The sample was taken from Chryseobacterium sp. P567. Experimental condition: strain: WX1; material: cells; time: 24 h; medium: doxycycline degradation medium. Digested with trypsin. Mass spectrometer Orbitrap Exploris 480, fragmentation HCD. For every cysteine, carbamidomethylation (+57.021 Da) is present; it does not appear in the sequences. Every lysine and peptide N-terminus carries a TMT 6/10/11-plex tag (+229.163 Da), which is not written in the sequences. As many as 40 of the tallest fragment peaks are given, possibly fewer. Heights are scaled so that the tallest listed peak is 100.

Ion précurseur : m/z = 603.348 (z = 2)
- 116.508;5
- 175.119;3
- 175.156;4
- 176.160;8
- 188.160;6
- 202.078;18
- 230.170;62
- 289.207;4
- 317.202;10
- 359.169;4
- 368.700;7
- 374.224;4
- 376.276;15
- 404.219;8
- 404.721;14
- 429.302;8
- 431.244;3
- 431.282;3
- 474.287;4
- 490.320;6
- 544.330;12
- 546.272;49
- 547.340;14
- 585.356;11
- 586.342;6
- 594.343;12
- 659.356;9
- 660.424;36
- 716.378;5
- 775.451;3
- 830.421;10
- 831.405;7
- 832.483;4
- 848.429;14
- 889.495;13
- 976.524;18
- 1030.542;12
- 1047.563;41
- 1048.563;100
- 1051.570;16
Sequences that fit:
1. SGGDLGNK (0.99)
Modifications: only the fixed ones | Monoisotopic mass: 1204.6817 Da | Share of listed intensity explained: 44% | Bonds covered: 7 of 7 | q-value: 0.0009 | Observed mass: 1204.681 Da | Residues whose order the peaks leave open: none
Peak annotations: 230.170 = whole tag, 546.272 = b4+, 660.424 = y4+, 376.276 = y1+, 547.340 = y3+, 889.495 = y7+, 594.343 = precursor-H2O++, 830.421 = b7+, 317.202 = b1+, 659.356 = b5+, 490.320 = y2+, 716.378 = b6+, 374.224 = b2+, 289.207 = a1+, 431.244 = b3+, 775.451 = y5+